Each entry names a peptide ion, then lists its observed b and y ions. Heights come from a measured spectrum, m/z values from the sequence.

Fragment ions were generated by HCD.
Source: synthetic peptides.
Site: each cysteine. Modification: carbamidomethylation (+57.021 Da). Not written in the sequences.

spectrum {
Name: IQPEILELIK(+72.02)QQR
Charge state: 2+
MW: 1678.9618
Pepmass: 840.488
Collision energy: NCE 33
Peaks
175.1190 = 18 "y1"
242.1499 = 27 "b2"
303.1775 = 8 "y2"
339.2027 = 4 "b3"
431.2361 = 18 "y3"
631.3522 = 33 "y4"
719.9169 = 6 "y11++"
744.4363 = 29 "y5"
857.5203 = 36 "y6"
936.5400 = 2 "b8"
986.5629 = 53 "y7"
1099.6470 = 56 "y8"
1212.7311 = 28 "y9"
1341.7737 = 8 "y10"
1438.8264 = 100 "y11"
}

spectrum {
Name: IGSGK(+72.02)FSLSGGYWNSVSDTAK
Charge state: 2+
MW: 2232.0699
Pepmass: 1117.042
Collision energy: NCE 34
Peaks
147.1128 = 54 "y1"
171.1128 = 19 "b2"
218.1499 = 31 "y2"
258.1448 = 42 "b3"
319.1976 = 31 "y3"
434.2245 = 12 "y4"
515.2824 = 28 "b5"
521.2566 = 100 "y5"
620.3250 = 30 "y6"
707.3570 = 77 "y7"
821.4000 = 43 "y8"
1007.4792 = 49 "y9"
1008.4709 = 16 "b19++"
1227.5641 = 12 "y11"
1284.5854 = 49 "y12"
1371.6176 = 57 "y13"
1484.7015 = 27 "y14"
1571.7336 = 31 "y15"
1718.8020 = 19 "y16"
}

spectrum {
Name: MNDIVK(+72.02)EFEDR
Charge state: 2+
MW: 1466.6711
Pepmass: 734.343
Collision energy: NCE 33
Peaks
175.1190 = 37 "y1"
246.0907 = 18 "b2"
290.1459 = 16 "y2"
361.1176 = 83 "b3"
419.1885 = 8 "y3"
448.2114 = 1 "y6++"
474.2017 = 10 "b4"
497.7456 = 1 "y7++"
566.2569 = 24 "y4"
573.2701 = 1 "b5"
695.2995 = 32 "y5"
895.4156 = 82 "y6"
994.4840 = 100 "y7"
1107.5681 = 22 "y8"
1222.5950 = 36 "y9"
1336.6379 = 12 "y10"
}

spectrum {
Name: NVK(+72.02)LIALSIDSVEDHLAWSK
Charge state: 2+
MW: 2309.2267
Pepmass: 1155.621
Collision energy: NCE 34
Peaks
147.1128 = 8 "y1"
214.1186 = 9 "b2"
414.2347 = 100 "b3"
420.2242 = 6 "y3"
491.2613 = 6 "y4"
527.3188 = 30 "b4"
604.3453 = 7 "y5"
640.4028 = 14 "b5"
711.4399 = 14 "b6"
741.4042 = 14 "y6"
856.4312 = 7 "y7"
985.4738 = 11 "y8"
1171.5742 = 10 "y10"
1286.6012 = 11 "y11"
1399.6852 = 7 "y12"
1486.7173 = 26 "y13"
1599.8013 = 6 "y14"
1670.8384 = 16 "y15"
1783.9225 = 7 "y16"
}

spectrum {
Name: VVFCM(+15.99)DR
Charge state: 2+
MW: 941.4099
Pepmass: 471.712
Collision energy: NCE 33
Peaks
175.1190 = 100 "y1"
199.1441 = 79 "b2"
290.1459 = 11 "y2"
437.1813 = 35 "y3"
}

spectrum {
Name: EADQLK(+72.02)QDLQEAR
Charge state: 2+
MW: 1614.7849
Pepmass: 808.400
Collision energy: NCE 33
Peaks
175.1190 = 27 "y1"
201.0870 = 6 "b2"
246.1561 = 24 "y2"
316.1139 = 5 "b3"
375.1987 = 17 "y3"
444.1725 = 8 "b4"
503.2572 = 19 "y4"
530.2751 = 3 "y8++"
557.2566 = 11 "b5"
616.3413 = 33 "y5"
731.3682 = 45 "y6"
757.3727 = 4 "b6"
859.4268 = 84 "y7"
1059.5430 = 100 "y8"
1172.6270 = 43 "y9"
1300.6855 = 7 "y10"
}

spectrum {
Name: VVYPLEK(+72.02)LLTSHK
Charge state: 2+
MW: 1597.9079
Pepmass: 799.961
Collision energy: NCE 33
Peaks
147.1128 = 10 "y1"
199.1441 = 69 "b2"
284.1717 = 13 "y2"
362.2074 = 6 "b3"
371.2037 = 17 "y3"
459.2602 = 3 "b4"
472.2514 = 25 "y4"
514.2928 = 4 "y8++"
570.8348 = 7 "y9++"
585.3355 = 20 "y5"
619.3611 = 95 "y10++"
698.4196 = 19 "y6"
700.8928 = 42 "y11++"
701.3868 = 43 "b6"
898.5356 = 26 "y7"
901.5029 = 2 "b7"
1027.5782 = 38 "y8"
1140.6624 = 26 "y9"
1237.7151 = 100 "y10"
1400.7784 = 24 "y11"
}

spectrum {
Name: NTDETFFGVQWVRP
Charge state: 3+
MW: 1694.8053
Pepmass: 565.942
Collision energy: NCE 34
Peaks
116.0706 = 11 "y1"
216.0979 = 19 "b2"
272.1717 = 34 "y2"
371.2401 = 36 "y3"
460.1674 = 8 "b4"
557.3195 = 85 "y4"
561.2151 = 5 "b5"
685.3780 = 100 "y5"
708.2835 = 12 "b6"
784.4464 = 10 "y6"
841.4679 = 36 "y7"
988.5363 = 14 "y8"
}

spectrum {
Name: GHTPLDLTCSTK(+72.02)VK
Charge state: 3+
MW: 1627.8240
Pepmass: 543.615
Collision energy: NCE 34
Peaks
147.1128 = 40 "y1"
195.0876 = 45 "b2"
246.1812 = 23 "y2"
296.1353 = 65 "b3"
311.1532 = 6 "b6++"
367.6952 = 8 "b7++"
393.1881 = 5 "b4"
418.2191 = 5 "b8++"
446.2973 = 27 "y3"
506.2722 = 10 "b5"
547.3450 = 43 "y4"
621.2991 = 60 "b6"
634.3770 = 100 "y5"
734.3832 = 29 "b7"
835.4308 = 6 "b8"
}

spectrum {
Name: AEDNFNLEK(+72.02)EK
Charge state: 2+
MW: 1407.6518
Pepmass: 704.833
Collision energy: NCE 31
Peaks
147.1128 = 62 "y1"
201.0870 = 85 "b2"
276.1554 = 38 "y2"
316.1139 = 27 "b3"
430.1569 = 9 "b4"
476.2715 = 48 "y3"
490.2584 = 3 "y7++"
547.2798 = 8 "y8++"
577.2253 = 12 "b5"
604.7933 = 11 "y9++"
605.3141 = 62 "y4"
691.2682 = 5 "b6"
718.3981 = 37 "y5"
832.4411 = 100 "y6"
979.5095 = 31 "y7"
1093.5524 = 14 "y8"
1133.5110 = 4 "b9"
1208.5793 = 49 "y9"
1337.6219 = 2 "y10"
}

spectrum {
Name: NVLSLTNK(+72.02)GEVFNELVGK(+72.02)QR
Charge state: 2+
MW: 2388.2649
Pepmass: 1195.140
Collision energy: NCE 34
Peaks
175.1190 = 100 "y1"
214.1186 = 58 "b2"
327.2027 = 26 "b3"
560.3151 = 60 "y4"
659.3835 = 30 "y5"
1015.5531 = 19 "y8"
1162.6215 = 84 "y9"
1261.6899 = 33 "y10"
1447.7540 = 68 "y12"
1761.9130 = 42 "y14"
1862.9607 = 27 "y15"
}

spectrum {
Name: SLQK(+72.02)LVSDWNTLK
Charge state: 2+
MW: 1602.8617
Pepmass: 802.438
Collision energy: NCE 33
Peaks
147.1128 = 14 "y1"
201.1234 = 27 "b2"
260.1969 = 11 "y2"
329.1819 = 54 "b3"
361.2445 = 16 "y3"
371.2289 = 1 "b6++"
475.2875 = 19 "y4"
529.2980 = 46 "b4"
638.3508 = 2 "y10++"
642.3821 = 12 "b5"
661.3668 = 36 "y5"
702.3801 = 2 "y11++"
741.4505 = 5 "b6"
776.3937 = 19 "y6"
828.4825 = 1 "b7"
863.4258 = 98 "y7"
962.4942 = 100 "y8"
1075.5782 = 82 "y9"
1129.5887 = 2 "b9"
1275.6943 = 45 "y10"
1403.7529 = 6 "y11"
}